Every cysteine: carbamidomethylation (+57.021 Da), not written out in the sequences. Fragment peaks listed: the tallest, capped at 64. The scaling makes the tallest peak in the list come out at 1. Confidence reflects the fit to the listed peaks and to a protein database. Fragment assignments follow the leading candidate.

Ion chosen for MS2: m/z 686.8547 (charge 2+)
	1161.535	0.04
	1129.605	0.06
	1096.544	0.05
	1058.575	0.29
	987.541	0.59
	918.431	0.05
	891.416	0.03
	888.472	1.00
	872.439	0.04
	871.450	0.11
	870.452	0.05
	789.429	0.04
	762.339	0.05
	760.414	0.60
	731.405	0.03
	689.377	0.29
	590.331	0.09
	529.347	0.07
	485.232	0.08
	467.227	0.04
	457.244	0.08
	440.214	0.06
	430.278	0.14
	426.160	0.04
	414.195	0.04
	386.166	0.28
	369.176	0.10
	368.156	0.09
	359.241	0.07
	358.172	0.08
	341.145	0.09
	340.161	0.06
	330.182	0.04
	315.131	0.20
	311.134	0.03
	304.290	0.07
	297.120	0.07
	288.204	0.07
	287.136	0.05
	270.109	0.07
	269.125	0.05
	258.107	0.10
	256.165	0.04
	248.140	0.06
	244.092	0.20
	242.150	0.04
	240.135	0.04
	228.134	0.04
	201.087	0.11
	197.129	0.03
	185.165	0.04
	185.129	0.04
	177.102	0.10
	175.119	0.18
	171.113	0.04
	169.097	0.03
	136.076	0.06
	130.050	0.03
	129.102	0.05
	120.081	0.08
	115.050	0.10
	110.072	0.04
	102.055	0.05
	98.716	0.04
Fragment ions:
- y1 +R, 175.119
- y2 +L, 288.204
- y3 +A, 359.241
- y4 +A, 430.278
- y5 +V, 529.347
- y6 +C, 689.377
- y7 +A, 760.414
- y8 +Q, 888.472
- y9 +V, 987.541
- y10 +A, 1058.575
- y11 +A, 1129.605
- b2 +GG, 115.050
- b3 +E, 244.092
- b4 +A, 315.131
- b5 +A, 386.166
- b6 +V, 485.232
- y8-NH3, 871.450
- b4-H2O, 297.120
- b5-H2O, 368.156
- b6-H2O, 467.227
- a4, 287.136
- a5, 358.172
- a6, 457.244
- int(AV), 171.113
- int(AL), 185.129
- int(EA), 201.087
- int(VQ), 228.134
- int(AAV), 242.150
- int(AAL), 256.165
- int(GEA), 258.107
- immonium E, 102.055
Sequences that fit:
#1 GGEAAVQACVAALR - 99%
Formula: C56H97N19O19S
Theoretical neutral mass: 1371.6929 Da
Precursor mass error: +1.4 ppm
Bond coverage: 12 of 13
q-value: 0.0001
Neutral mass: 1371.695 Da

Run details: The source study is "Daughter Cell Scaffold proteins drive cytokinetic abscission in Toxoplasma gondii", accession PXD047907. The sample derives from Toxoplasma gondii GT1. Conditions of this sample: material: tachyzoites. Proteolysis: trypsin. What were the spectra measured on? Q Exactive.